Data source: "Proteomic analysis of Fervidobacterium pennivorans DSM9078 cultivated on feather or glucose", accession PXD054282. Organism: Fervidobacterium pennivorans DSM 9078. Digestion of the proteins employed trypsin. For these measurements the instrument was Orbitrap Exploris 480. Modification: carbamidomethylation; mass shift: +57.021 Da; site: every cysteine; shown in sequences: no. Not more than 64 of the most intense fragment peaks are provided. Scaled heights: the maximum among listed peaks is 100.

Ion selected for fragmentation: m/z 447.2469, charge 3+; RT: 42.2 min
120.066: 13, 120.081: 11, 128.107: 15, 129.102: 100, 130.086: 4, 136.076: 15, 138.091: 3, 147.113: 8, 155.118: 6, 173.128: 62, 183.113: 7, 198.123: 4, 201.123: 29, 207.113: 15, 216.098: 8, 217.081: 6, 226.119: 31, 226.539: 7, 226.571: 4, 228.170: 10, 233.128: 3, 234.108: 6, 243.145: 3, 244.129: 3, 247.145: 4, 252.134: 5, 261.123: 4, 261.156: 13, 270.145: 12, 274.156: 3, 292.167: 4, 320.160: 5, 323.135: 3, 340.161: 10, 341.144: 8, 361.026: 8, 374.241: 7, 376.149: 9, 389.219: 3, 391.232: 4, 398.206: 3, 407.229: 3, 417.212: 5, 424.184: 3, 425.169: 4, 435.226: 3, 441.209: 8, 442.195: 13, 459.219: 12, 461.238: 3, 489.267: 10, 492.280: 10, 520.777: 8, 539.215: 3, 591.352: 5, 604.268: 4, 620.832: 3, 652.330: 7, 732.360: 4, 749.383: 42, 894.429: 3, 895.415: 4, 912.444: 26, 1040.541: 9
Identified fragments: 147.113 y1+ +K; 261.156 y2+ +N; 374.241 y3+ +L; 489.267 y4+ +D; 652.330 y5+ +Y; 749.383 y6+ +P; 912.444 y7+ +Y; 1040.541 y8+ +K; 520.777 y8++; 620.832 y10++ +TV; 201.123 b2+ +VT; 591.352 b5+ +VKY; 129.102 y1-H2O+; 130.086 y1-NH3+; 243.145 y2-H2O+; 244.129 y2-NH3+; 732.360 y6-NH3+; 894.429 y7-H2O+; 895.415 y7-NH3+; 183.113 b2-H2O+; 173.128 a2+; 228.170 internal-VK; 233.128 internal-YP-CO; 261.123 internal-YP; 292.167 internal-KY; 376.149 internal-PYD; 389.219 internal-KYP; 391.232 internal-VKY; 424.184 internal-YPY; 492.280 internal-TVKY; 539.215 internal-YPYD; 136.076 imm Y
Sequences that fit:
* VTVKYPYDLNK [0.99]
Mods: none
Elemental formula: C63H98N14O18
Calculated mass: 1338.7184 Da
Precursor error: +0.4 ppm
Intensity explained: 64%
Backbone bonds with an ion: 10 of 10
Source protein: ABC-type dipeptide transport system, periplasmic component (Ferpe_1837, H9UEE5)
Protein's organism: Fervidobacterium pennivorans
Neutral mass: 1338.719 Da
Order not shown by the fragments: none